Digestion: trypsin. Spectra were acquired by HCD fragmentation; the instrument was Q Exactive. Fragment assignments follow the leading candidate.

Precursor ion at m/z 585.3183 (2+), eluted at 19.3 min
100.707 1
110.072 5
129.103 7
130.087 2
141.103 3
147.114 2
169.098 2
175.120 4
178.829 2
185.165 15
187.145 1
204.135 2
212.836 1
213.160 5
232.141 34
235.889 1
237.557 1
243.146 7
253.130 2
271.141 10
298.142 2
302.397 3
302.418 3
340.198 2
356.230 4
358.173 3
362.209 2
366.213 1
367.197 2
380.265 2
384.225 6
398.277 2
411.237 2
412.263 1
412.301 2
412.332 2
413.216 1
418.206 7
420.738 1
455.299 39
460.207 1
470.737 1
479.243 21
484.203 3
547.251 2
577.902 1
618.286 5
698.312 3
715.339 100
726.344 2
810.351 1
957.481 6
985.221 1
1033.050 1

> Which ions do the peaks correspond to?
PA-CO internal: 141.103
PA internal: 169.098
y1+: 175.120
a2+: 185.165
b2+: 213.160
y2+: 232.141
PAE internal: 298.142
K[GG]P internal: 340.198
LK[GG] internal: 356.230
y7++: 358.173
K[GG]PA internal: 411.237
y4+: 418.206
b3+: 455.299
y8++: 479.243
PAEAD internal: 484.203
y5+: 547.251
y6+: 618.286
y7-NH3+: 698.312
y7+: 715.339
y8+: 957.481

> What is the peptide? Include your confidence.
VLK[GG]PAEADGR
ID confidence: 99%

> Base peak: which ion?
m/z 715.339 is due to y7+, that is, the last 7 residues (PAEADGR), charge 1+.

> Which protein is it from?
Interleukin-31 receptor subunit alpha (IL31RA, Q8NI17), residues 235 to 244.

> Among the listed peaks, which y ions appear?
y1, y2, y4, y5, y6, y7 and y8.

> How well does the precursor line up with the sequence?
Theoretical m/z = 585.3173, thus error = +1.7 ppm.